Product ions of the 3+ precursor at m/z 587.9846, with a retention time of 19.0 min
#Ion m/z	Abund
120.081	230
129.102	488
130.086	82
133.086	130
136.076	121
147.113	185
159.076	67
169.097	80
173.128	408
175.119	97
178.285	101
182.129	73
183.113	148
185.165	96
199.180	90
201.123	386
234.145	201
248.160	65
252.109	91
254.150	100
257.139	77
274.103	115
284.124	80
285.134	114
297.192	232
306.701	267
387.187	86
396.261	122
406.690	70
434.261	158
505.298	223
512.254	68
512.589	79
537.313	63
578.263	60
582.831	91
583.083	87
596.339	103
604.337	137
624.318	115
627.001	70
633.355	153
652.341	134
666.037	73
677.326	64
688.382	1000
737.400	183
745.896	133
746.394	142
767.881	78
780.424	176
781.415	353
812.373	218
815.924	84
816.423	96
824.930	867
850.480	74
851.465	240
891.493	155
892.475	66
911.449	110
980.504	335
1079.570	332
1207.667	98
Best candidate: ISADPAKVEAFQASLSK, probability 0.99
Molecular formula: C78H128N20O26; Precursor error: +0.6 ppm; Backbone bonds with an ion: 14 of 16; Organism: Mus musculus; Observed mass: 1760.932 Da
Fragment annotation:
- y13++, 688.382
- y16++, 824.930
- y1-H2O, 129.102
- a2, 173.128
- b2, 201.123
- y15++, 781.415
- y9, 980.504
- y10, 1079.570
- y8, 851.465
- internal PAK, 297.192
- immonium F, 120.081
- y5, 505.298
- y2, 234.145
- y1, 147.113
- y7, 780.424
- y4, 434.261
- y6, 633.355
- b2-H2O, 183.113
- y14++ isotope, 746.394
- y11++, 604.337
- y14++, 745.896
- internal PAKV, 396.261
- internal SAD, 274.103
- internal PAKVEA, 596.339
- b3-H2O, 254.150
- y11, 1207.667
- y16-NH3++, 816.423
- b4, 387.187
- y16-H2O++, 815.924
- y1-NH3, 130.086
- internal ADP, 284.124
- internal PA, 169.097
- internal SA, 159.076

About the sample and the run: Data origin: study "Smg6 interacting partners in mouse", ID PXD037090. organism=Mus musculus. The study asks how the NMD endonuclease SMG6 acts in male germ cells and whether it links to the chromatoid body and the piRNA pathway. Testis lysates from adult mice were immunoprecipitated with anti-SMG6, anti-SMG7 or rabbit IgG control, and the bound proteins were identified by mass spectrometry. Sample conditions: material: chromatoid body from testis; genotype: control (Smg6 floxed, Ngn3-Cre negative); extract: DDX4 immunoprecipitation (chromatoid body isolation). Digestion enzyme: trypsin. Instrument: LTQ Orbitrap Elite, HCD.